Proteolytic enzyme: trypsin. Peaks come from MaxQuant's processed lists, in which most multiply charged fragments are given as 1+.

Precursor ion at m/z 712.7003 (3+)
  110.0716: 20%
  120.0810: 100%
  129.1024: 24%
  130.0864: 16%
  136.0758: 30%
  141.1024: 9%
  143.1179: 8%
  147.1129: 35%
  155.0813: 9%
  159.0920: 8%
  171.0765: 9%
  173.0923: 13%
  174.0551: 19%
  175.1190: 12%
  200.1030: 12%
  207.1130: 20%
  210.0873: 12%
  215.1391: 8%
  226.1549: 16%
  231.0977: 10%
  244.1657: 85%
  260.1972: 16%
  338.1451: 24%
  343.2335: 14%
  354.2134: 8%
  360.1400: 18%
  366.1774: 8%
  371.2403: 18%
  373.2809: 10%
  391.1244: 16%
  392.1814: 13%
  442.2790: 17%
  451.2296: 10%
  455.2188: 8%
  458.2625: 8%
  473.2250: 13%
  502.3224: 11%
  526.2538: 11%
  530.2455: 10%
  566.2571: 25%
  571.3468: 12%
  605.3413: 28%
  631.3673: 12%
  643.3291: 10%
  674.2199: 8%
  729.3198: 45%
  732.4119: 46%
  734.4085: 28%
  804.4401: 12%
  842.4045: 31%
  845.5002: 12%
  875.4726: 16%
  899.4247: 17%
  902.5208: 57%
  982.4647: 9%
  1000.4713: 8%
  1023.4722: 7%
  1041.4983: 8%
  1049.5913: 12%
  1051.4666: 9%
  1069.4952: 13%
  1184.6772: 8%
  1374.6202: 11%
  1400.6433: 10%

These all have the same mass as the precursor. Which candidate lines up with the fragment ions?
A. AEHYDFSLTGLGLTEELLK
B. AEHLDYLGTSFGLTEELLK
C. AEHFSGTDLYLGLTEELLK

Best fit: B
Per candidate, the matched b and y ions number 9 for A, 16 for B and 9 for C.

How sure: 99%
Marked peaks:
- y1, 147.1129
- y2, 260.1972
- y3, 373.2809
- y4, 502.3224
- y5, 631.3673
- y6, 732.4119
- y7, 845.5002
- y8, 902.5208
- y9, 1049.5913
- b3, 338.1451
- b4, 451.2296
- b5, 566.2571
- b6, 729.3198
- b7, 842.4045
- b8, 899.4247
- b9, 1000.4713
- y1-H2O, 129.1024
- y1-NH3, 130.0864
- b9-H2O, 982.4647
- b10-H2O, 1069.4952
- a2, 173.0923
- internal LT, 215.1391
- internal TE, 231.0977
- internal TEE, 360.1400
- internal HLD, 366.1774
- internal LDY, 392.1814
- internal LTEE, 473.2250
- immonium H, 110.0716
- immonium F, 120.0810
- immonium Y, 136.0758